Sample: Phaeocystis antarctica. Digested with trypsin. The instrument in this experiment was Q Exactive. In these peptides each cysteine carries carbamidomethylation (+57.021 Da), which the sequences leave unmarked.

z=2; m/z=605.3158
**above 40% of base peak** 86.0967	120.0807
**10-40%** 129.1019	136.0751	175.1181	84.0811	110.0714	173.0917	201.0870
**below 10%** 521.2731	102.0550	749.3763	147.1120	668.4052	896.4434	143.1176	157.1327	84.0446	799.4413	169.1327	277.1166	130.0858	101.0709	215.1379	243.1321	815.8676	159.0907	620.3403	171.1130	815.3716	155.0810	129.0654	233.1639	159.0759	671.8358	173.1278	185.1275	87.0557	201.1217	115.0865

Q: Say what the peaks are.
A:
y1	147.11
y4	521.27
y5	620.34
y6	749.38
y7	896.44
b2	201.09
y1-18	129.10
y1-17	130.09
a1	102.06
a2	173.09
int. AI-28	157.13
int. VT-28	173.13
int. AI	185.13
int. VT	201.12
int. FE	277.12
immonium E-18	84.04
immonium K-17	84.08
immonium L/I	86.10
immonium F	120.08

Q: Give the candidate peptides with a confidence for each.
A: EAIFEVTCLK
Confidence in the match: very likely, 90%

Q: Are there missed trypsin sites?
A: No missed cleavages.

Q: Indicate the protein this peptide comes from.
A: peptidylprolyl isomerase (PANT1444_LOCUS20519, A0A7S0I4M1), residues 295 to 304.

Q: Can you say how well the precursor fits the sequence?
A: From the calculated m/z, 605.3128, an error of +4.9 ppm follows.

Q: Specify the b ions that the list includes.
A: b2.